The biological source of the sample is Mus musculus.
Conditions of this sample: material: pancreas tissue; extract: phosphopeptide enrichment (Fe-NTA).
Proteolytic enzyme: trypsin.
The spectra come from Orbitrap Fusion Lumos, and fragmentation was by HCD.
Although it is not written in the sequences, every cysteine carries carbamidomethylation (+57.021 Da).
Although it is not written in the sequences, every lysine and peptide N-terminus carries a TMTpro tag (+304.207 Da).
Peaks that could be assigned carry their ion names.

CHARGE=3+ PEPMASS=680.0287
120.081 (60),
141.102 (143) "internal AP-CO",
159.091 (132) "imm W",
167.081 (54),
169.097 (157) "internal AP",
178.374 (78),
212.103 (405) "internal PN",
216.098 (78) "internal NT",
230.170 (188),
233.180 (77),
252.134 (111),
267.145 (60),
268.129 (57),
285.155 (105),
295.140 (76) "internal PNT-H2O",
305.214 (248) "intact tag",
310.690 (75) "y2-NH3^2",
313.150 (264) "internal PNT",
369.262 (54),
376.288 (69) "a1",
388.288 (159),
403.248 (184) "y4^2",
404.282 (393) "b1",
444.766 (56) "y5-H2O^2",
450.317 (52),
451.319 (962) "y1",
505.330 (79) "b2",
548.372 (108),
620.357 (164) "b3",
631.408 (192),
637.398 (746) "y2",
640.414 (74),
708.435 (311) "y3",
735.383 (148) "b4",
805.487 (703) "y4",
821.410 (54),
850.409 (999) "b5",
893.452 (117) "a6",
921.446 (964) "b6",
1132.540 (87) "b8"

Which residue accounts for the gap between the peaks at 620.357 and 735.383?
The spacing comes out at 115.026. That corresponds to aspartate (D), residue mass 115.027.

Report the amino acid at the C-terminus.
The residue is lysine (K).

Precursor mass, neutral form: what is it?
Neutral mass: 2037.064 Da; formula: (m/z − 1.00728) × 3.

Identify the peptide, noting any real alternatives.
VTDDDAPNTPAWK
Match confidence: high, 99%

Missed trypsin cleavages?
No missed cleavages.

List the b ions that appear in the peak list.
b1, b2, b3, b4, b5, b6 and b8.

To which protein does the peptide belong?
Cadherin-1 (Cdh1, P09803), residues 400 to 412.

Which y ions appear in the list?
y1, y2, y3 and y4.